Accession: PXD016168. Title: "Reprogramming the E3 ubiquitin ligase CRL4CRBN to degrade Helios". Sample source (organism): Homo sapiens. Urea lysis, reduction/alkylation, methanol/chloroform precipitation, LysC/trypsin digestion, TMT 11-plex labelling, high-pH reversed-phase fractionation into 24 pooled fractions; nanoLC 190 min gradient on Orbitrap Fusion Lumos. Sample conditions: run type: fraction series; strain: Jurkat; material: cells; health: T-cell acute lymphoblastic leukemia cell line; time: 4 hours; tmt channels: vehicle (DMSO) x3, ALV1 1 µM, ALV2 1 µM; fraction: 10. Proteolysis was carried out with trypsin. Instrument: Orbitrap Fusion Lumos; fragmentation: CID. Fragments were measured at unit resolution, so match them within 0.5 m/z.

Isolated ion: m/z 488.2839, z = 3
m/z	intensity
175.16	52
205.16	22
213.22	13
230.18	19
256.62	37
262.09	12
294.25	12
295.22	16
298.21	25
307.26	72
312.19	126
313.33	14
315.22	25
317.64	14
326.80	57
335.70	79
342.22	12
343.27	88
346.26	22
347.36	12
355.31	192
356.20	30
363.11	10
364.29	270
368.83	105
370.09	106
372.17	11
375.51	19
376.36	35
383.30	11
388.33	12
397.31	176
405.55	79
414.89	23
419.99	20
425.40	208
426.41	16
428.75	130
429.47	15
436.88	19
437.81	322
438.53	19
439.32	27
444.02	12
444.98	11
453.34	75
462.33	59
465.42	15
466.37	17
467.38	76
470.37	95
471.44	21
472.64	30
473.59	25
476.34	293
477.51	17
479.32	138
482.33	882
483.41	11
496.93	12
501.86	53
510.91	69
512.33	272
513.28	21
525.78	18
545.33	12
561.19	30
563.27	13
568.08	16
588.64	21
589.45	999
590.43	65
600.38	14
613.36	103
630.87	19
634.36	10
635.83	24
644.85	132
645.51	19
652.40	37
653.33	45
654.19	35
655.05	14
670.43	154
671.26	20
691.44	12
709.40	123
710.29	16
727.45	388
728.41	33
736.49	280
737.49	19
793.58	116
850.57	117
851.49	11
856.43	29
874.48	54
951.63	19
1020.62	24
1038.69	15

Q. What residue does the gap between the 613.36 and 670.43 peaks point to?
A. Observed 57.07, residue mass 57.02, matched to glycine (G).

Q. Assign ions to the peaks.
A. 175.16 is y1 | 307.26 is y5 2+ | 312.19 is y2 | 315.22 is a1 | 335.70 is y6 2+ | 343.27 is b1 | 355.31 is y7-H2O 2+ | 364.29 is y7 2+ | 368.83 is b4 2+ or y10-NH3 3+ | 397.31 is b5 2+ | 425.40 is y3 | 426.41 is y3 M+1 | 428.75 is y8-H2O 2+ | 437.81 is y8 2+ | 462.33 is a2 | 467.38 is b7-H2O 2+ | 476.34 is b7 2+ | 482.33 is p-H2O 3+ | 510.91 is b8-H2O 2+ | 512.33 is y4 | 513.28 is y4 M+1 | 589.45 is b3 | 590.43 is b3 M+1 | 613.36 is y5 | 644.85 is b10 2+ | 652.40 is y6-H2O | 670.43 is y6 | 671.26 is y6 M+1 | 709.40 is y7-H2O | 710.29 is y7-H2O M+1 | 727.45 is y7 | 728.41 is y7 M+1 | 736.49 is b4 | 737.49 is b4 M+1 | 793.58 is b5 | 850.57 is b6 | 851.49 is b6 M+1 | 874.48 is y8 | 1020.62 is b8-H2O

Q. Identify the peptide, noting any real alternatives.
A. [+229.1629]-LFVFGGTSIHR, very high

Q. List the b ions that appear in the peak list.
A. b1, b3, b4, b5, b6, b7 and b10.

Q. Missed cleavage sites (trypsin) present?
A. No.